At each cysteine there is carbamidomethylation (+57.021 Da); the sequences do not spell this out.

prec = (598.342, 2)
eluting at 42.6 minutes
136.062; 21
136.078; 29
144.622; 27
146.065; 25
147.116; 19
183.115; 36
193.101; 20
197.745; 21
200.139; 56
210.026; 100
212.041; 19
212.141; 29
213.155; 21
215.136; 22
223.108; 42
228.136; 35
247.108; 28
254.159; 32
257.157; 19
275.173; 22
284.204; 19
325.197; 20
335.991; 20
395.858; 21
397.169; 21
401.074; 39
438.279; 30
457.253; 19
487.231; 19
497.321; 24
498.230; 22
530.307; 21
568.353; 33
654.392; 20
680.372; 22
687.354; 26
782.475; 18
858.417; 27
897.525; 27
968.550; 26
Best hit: NLADTIAPRPK
Probability: 0.99
Molecular formula: C52H90N16O16; Monoisotopic mass: 1194.6721 Da; Matched intensity: 25%; Backbone bonds with an ion: 6 of 10; Protein match: DM10 domain-containing protein (CHLRE_14g611250v5, A0A2K3CXB1); Location: 33-43; Organism: Chlamydomonas reinhardtii
Explained peaks:
a2+	200.139
b2+	228.136
y5+	568.353
y8+	897.525
y9+	968.550
y4+	497.321
b4-NH3+	397.169
internal-APR	325.197
y1+	147.116
y7+	782.475

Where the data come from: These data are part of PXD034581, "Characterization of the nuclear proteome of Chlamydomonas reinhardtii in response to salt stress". The analysed material came from Chlamydomonas reinhardtii. The study examines how the green alga Chlamydomonas reinhardtii adapts to moderate salt stress, which raises neutral lipid content without slowing growth. Exponential-phase cultures were given 0.1 M NaCl or plain TAP medium for 24 hours, and the nuclear proteome was compared in three biological replicates per condition. Conditions of this sample: strain: CC-503 cw92 mt+; material: cells; extract: nuclear proteins; medium: TAP medium; time: 24 h. The protease used was trypsin. Measured on maXis.